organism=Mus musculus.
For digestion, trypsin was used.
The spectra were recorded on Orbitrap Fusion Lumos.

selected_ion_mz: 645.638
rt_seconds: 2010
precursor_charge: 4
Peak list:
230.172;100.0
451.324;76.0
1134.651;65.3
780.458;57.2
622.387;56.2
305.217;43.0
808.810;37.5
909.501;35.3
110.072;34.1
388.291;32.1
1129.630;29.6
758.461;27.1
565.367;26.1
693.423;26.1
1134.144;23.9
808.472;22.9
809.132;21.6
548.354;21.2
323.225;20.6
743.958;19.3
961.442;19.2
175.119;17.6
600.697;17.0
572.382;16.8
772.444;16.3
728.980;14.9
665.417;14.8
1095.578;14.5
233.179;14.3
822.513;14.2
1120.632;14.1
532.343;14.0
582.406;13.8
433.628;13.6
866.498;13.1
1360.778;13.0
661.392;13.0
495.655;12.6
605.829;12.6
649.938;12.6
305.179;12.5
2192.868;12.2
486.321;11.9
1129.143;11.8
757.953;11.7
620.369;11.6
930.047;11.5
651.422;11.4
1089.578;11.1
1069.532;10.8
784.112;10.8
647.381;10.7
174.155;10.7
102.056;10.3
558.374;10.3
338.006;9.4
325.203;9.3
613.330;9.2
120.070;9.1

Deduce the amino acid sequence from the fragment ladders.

Precursor m/z 645.638, charge 4+, neutral mass 2578.523 Da.

For the y series, read from the C-terminus and start from water plus a proton (19.018):
y1 451.324: +432.306 = K(+304.21)
y2 565.367: +114.043 = N
y3 622.387: +57.020 = G
y4 693.423: +71.036 = A
y5 780.458: +87.035 = S
y6 909.501: +129.043 = E
y7 1095.578: +186.077 = W
Gap between the last y ion and the whole peptide (MH+): 1483.95 = a gap, not read here

Together the steps give [gap 1483.95]WESAGNK[+304.2071], with each open stretch written as its mass.

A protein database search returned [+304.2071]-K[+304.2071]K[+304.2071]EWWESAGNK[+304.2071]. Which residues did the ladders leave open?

1483.95: [+304.2071]-K[+304.2071]K[+304.2071]EW, 1483.933 by calculation
Whole peptide: calculated 2578.501 Da, measured 2578.523.

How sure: firm, 99%
Fragment ions: E immonium 102.056 | whole tag 305.217 | b3 3+ 433.628 | y1 451.324 | b4 3+ 495.655 | y2 565.367 | b6 3+ 600.697 | y3 622.387 | b3 2+ 649.938 | y4 693.423 | y5 780.458 | y6 909.501 | y7 1095.578